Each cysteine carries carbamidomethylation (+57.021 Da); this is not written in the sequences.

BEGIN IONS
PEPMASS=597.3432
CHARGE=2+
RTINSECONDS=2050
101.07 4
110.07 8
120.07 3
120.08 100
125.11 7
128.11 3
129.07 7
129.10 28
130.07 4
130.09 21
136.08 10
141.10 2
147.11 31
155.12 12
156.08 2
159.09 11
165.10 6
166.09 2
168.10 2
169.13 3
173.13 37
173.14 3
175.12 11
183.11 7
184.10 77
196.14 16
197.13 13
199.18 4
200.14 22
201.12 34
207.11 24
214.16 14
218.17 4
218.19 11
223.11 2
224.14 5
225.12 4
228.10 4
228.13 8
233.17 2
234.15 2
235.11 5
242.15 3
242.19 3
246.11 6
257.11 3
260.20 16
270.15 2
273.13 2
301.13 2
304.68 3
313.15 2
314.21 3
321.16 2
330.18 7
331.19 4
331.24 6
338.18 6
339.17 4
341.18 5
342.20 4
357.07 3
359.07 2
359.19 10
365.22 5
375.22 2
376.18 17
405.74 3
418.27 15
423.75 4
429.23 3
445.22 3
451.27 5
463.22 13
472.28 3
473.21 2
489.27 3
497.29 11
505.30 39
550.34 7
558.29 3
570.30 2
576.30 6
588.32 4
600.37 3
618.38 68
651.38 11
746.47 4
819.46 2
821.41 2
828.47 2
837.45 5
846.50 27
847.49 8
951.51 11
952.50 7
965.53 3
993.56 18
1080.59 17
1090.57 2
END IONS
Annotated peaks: y1 +K 147.11 | y2 +L 260.20 | y3 +A 331.24 | y4 +S 418.27 | y5 +S 505.30 | y6 +L 618.38 | y7 +K(+100.02) 846.50 | y7++ 423.75 | y8 +F 993.56 | y8++ 497.29 | y9 +S 1080.59 | b2 +LS 201.12 | b4 +FK(+100.02) 576.30 | y1-H2O 129.10 | y1-NH3 130.09 | y2-H2O 242.19 | y3-NH3 314.21 | y6-H2O 600.37 | b2-H2O 183.11 | b3-H2O 330.18 | b4-H2O 558.29 | a2 173.13 | internal SF-CO 207.11 | internal SSA-H2O 228.10 | internal SF 235.11 | internal SSA 246.11 | internal K(+100.02)L 342.20 | internal LSSA 359.19 | internal K(+100.02)LS 429.23 | internal SFK(+100.02) 463.22 | internal FK(+100.02)L 489.27 | imm. F 120.08
Assignment: LSFK(+100.02)LSSALK (prob. 0.99)
Modified residues: succinylation on K4
Molecular formula: C55H92N12O17
Calculated monoisotopic mass: 1192.6703 Da
Precursor error: +1.3 ppm
Share of listed intensity explained: 57%
Bonds covered: 9 of 9
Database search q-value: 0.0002
Source protein: Carnitine O-palmitoyltransferase 2, mitochondrial (Cpt2, P52825)
Residues: 415-424
Taxon: Mus musculus
Neutral mass: 1192.672 Da
Order not fixed by the main ion series: none

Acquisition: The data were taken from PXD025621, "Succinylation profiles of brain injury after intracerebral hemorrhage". Sample source (organism): Mus musculus. Brain tissue lysed in urea buffer with nicotinamide and trichostatin A, trypsin-digested, succinyllysine peptides enriched with antibody beads, C18 ZipTip desalting; EASY-nLC 1200 reverse-phase gradient, Q Exactive HF(-X) data-dependent HCD, label-free quantification. Experimental condition: strain: C57BL/6; material: brain tissue; treatment: sham (saline injection); time: 3 days after surgery; extract: succinyllysine-enriched peptides. The peptides result from digestion with trypsin. Instrument = Q Exactive HF; fragmentation = HCD.